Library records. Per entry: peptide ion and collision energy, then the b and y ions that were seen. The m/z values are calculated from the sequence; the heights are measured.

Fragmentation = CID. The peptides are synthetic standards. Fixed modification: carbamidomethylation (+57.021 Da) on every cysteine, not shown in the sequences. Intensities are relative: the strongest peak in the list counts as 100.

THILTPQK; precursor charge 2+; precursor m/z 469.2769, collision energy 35
147.113	1	y1
239.114	67	b2
275.171	1	y2
352.198	47	b3
372.224	19	y3
396.224	5	b7++
418.753	26	y7++
566.330	9	b5
586.356	45	y5
663.382	2	b6
699.440	100	y6
791.441	6	b7

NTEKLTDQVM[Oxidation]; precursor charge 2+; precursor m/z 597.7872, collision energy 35
216.098	9	b2
265.122	26	y2
345.140	5	b3
393.180	9	y3
425.721	2	y7++
465.730	6	b8++
473.235	10	b4
490.242	5	y8++
508.207	47	y4
515.264	11	b9++
540.766	12	y9++
586.320	21	b5
609.255	17	y5
687.367	59	b6
722.339	13	y6
802.394	19	b7
850.434	17	y7
930.453	44	b8
979.477	22	y8
1029.521	100	b9

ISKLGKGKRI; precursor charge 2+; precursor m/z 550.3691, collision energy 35
288.203	2	y2
329.218	6	b3
342.724	1	b7++
386.264	5	y7++
416.298	4	y3
442.302	14	b4
450.311	36	y8++
473.319	33	y4
484.822	26	b9++
493.827	100	y9++
499.324	3	b5
601.414	6	y5
627.419	7	b6
658.436	51	y6
771.520	32	y7
812.535	3	b8
899.615	3	y8
986.647	1	y9

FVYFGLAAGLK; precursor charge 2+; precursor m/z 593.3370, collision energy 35
247.144	37	b2
317.218	7	y3
388.255	9	y4
410.207	20	b3
459.293	11	y5
470.269	26	y9++
557.276	13	b4
572.377	8	y6
614.297	4	b5
629.398	50	y7
727.381	7	b6
776.466	45	y8
798.419	7	b7
869.456	8	b8
926.477	2	b9
939.530	100	y9
1038.598	2	y10
1039.561	9	b10

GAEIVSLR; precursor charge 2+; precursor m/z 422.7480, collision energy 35
129.066	8	b2
175.119	12	y1
258.108	20	b3
288.203	16	y2
358.719	36	y6++
371.193	52	b4
375.235	69	y3
394.237	3	y7++
470.261	51	b5
474.303	100	y4
557.293	13	b6
587.388	42	y5
670.377	4	b7
716.430	12	y6

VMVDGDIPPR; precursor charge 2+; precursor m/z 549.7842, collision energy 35
175.119	3	y1
231.116	20	b2
272.172	3	y2
330.185	7	b3
369.224	100	y3
385.196	2	y7++
434.730	14	y8++
445.212	12	b4
482.309	12	y4
500.250	10	y9++
502.233	2	b5
597.336	4	y5
617.260	8	b6
654.357	16	y6
730.344	64	b7
769.384	33	y7
827.397	1	b8
868.452	66	y8
924.450	2	b9
999.493	2	y9